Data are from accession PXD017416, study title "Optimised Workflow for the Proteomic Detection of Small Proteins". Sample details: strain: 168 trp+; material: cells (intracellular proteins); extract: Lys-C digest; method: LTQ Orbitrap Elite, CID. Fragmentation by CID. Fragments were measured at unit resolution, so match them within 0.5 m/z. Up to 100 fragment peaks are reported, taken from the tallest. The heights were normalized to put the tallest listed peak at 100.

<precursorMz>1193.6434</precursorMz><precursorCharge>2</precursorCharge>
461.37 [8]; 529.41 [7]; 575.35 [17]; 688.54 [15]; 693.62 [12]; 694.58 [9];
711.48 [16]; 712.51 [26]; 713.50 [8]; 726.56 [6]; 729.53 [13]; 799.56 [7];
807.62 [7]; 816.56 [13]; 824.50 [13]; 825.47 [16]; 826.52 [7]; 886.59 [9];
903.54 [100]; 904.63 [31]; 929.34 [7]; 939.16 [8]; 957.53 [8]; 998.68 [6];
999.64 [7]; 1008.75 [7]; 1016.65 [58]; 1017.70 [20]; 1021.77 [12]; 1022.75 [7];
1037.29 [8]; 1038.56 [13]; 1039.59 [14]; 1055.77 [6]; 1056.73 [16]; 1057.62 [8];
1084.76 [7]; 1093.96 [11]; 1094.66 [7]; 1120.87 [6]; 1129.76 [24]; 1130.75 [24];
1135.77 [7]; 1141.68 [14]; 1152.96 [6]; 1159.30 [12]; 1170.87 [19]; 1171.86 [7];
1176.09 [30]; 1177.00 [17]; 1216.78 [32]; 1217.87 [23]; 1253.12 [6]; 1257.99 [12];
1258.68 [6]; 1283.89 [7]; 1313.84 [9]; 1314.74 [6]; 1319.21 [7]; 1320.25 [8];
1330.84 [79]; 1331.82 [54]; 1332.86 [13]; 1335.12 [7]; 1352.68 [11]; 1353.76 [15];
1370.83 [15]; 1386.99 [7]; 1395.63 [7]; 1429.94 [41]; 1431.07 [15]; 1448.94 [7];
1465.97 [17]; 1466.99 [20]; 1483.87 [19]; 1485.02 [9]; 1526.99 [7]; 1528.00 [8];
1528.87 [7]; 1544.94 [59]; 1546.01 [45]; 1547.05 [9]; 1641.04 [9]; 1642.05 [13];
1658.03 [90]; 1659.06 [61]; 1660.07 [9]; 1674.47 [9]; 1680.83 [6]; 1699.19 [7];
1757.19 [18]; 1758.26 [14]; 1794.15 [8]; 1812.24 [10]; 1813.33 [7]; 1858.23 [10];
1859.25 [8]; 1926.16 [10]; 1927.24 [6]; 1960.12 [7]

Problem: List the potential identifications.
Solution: AELNTTVLDVNSLLSQLNSLNK
Estimated probability: 99%
Also possible: none found

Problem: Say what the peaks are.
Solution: 461.37 (y4), 575.35 (y5 +N), 688.54 (y6 +L), 816.56 (y7 +Q), 903.54 (y8 +S), 1016.65 (y9 +L), 1129.76 (y10 +L), 1216.78 (y11 +S), 1330.84 (y12 +N), 1429.94 (y13 +V), 1544.94 (y14 +D), 1658.03 (y15 +L), 1757.19 (y16 +V), 1858.23 (y17 +T), 1037.29 (y19²⁺ +NT), 1093.96 (y20²⁺ +L), 529.41 (b5), 729.53 (b7 +TV), 957.53 (b9 +LD), 1056.73 (b10 +V), 1370.83 (b13 +NSL), 1483.87 (b14 +L), 1926.16 (b18), 799.56 (y7-NH3), 886.59 (y8-NH3), 998.68 (y9-H2O), 999.64 (y9-NH3), 1313.84 (y12-NH3), 1526.99 (y14-H2O), 1641.04 (y15-NH3), 1084.76 (y20-H2O²⁺), 711.48 (b7-H2O), 712.51 (b7-NH3), 824.50 (b8-H2O), 825.47 (b8-NH3), 1038.56 (b10-H2O), 1039.59 (b10-NH3), 1353.76 (b13-NH3), 1465.97 (b14-H2O), 1680.83 (b16-H2O), 1794.15 (b17-H2O), 713.50 (b7-NH3 M+1), 826.52 (b8-NH3 M+1), 904.63 (y8 M+1), 1017.70 (y9 M+1), 1057.62 (b10 M+1), 1217.87 (y11 M+1), 1314.74 (y12-NH3 M+1), 1331.82 (y12 M+1), 1431.07 (y13 M+1), 1485.02 (b14 M+1), 1546.01 (y14 M+1), 1659.06 (y15 M+1), 1758.26 (y16 M+1), 1859.25 (y17 M+1), 1927.24 (b18 M+1)

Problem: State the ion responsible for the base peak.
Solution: Ion: y8. m/z: 903.54. Corresponds to the last 8 residues (SQLNSLNK), charge 1+.